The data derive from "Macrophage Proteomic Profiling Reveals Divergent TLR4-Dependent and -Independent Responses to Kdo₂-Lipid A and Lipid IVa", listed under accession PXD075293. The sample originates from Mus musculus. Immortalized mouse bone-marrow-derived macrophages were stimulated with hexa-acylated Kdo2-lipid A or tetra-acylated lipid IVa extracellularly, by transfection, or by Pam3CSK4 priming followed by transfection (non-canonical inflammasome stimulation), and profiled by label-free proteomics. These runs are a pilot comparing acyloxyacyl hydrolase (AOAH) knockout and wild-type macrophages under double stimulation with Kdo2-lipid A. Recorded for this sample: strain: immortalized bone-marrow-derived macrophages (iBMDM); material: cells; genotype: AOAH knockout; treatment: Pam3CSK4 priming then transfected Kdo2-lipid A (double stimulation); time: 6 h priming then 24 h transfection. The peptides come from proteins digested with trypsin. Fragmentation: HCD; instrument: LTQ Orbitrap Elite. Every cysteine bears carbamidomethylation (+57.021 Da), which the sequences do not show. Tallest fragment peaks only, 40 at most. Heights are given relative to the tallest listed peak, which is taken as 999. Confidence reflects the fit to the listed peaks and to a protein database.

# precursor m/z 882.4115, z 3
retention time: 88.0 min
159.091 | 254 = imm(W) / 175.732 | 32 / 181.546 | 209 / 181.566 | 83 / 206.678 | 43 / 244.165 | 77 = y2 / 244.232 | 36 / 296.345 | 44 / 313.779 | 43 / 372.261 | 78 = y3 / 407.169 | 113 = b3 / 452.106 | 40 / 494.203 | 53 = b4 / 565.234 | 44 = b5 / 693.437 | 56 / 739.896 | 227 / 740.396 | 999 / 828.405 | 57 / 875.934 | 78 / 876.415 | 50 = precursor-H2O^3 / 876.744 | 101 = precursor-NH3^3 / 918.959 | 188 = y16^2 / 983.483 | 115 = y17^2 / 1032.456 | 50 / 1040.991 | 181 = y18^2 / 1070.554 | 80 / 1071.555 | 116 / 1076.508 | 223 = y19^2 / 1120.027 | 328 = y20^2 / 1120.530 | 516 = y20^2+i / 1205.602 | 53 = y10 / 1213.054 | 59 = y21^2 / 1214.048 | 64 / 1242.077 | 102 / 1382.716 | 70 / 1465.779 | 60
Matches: {"YGWSADESGQVFICSQEESIKPK": "90%"}
Precursor mass error: +0.4 ppm
Share of listed intensity explained: 49%
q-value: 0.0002
Source protein: Eukaryotic translation initiation factor 3 subunit K (Eif3k, Q9DBZ5)
Species: Mus musculus
Residues the ladder does not order: Y1-G2, S8-I13, C14-I20, P22-K23